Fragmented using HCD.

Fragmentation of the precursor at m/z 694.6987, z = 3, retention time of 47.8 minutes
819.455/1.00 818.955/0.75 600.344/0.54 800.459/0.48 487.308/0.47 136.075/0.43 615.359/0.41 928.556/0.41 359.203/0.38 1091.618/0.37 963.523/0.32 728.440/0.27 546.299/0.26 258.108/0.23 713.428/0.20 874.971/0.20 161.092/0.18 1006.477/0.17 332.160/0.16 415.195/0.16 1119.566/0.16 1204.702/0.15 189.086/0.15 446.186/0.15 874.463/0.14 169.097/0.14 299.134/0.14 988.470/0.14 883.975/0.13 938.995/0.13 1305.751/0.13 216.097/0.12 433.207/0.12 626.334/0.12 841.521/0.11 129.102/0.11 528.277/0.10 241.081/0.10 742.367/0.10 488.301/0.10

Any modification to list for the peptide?
No, none to report.

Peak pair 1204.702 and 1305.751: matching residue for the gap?
The spacing comes out at 101.049. That corresponds to threonine (T), residue mass 101.048.

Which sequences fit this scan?
TSQEPAYTLYSLIQPSRK
Probability: 99%

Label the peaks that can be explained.
* 615.359 = y5+
* 728.440 = y6+
* 841.521 = y7+
* 928.556 = y8+
* 1091.618 = y9+
* 1204.702 = y10+
* 1305.751 = y11+
* 818.955 = y14++
* 189.086 = b2+
* 446.186 = b4+
* 129.102 = y1-H2O+
* 874.463 = y15-H2O++
* 938.995 = y16-NH3++
* 299.134 = b3-H2O+
* 161.092 = a2+
* 169.097 = int PA
* 216.097 = int SQ
* 258.108 = int QE
* 332.160 = int PAY
* 433.207 = int PAYT
* 136.075 = Y immonium
* 819.455 = y14++ M+1
* 874.971 = y15-H2O++ M+1

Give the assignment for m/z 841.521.
mz=841.521; ion=y7+; description=the last 7 residues (LIQPSRK), charge 1+

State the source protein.
Natural killer cell receptor 2B4 (CD244, Q9BZW8), residues 308 to 325.

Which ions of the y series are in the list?
y5, y6, y7, y8, y9, y10, y11 and y14.